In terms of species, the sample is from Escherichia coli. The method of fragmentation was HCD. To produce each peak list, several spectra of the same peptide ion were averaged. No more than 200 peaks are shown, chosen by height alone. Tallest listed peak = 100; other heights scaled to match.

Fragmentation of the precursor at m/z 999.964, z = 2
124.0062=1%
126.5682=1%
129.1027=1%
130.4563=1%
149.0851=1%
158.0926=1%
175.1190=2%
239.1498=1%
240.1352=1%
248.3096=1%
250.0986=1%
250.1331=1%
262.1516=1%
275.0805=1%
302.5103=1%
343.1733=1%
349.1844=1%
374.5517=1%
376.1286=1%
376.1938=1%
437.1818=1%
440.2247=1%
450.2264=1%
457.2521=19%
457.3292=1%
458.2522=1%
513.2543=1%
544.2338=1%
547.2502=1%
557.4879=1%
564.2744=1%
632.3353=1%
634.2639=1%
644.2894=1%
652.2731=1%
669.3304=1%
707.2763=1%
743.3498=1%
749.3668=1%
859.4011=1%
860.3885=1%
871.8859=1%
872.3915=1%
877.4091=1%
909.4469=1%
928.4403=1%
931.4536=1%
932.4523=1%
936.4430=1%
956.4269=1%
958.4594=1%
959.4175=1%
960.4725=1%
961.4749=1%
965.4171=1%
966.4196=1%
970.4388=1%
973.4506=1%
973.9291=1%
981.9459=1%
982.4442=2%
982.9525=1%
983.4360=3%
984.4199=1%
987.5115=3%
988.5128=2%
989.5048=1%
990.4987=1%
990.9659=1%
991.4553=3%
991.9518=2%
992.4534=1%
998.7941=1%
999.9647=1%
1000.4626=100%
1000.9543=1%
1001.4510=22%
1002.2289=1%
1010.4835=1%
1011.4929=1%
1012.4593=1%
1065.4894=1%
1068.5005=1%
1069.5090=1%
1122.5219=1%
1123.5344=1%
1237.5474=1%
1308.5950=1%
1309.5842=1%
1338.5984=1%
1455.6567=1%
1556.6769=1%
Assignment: QKGETFADGHGQVMHSNR
Confidence in the match: almost certain
Alternative assignments: none
Protein: Respiratory nitrate reductase 2 alpha chain (narZ, P19319)
Species: Escherichia coli
Matched peaks: 175.1190 is y_1; 376.1938 is y_3; 513.2543 is y_4; 644.2894 is y_5; 743.3498 is y_6; 928.4403 is y_8; 1065.4894 is y_9; 1122.5219 is y_10; 1237.5474 is y_11; 1308.5950 is y_12; 1455.6567 is y_13; 1556.6769 is y_14; 871.8859 is y_16^2; 877.4091 is b_8; 158.0926 is y_1-17; 239.1498 is b_2-18; 240.1352 is b_2-17; 859.4011 is b_8-18; 860.3885 is b_8-17; 1338.5984 is b_13-17; 990.9659 is precursor-18^2; 991.4553 is precursor-17^2; 999.9647 is precursor^2; 872.3915 is y_16^2+i; 991.9518 is precursor-17^2+i; 992.4534 is precursor-17^2+2i; 1123.5344 is y_10+i; 1309.5842 is y_12+i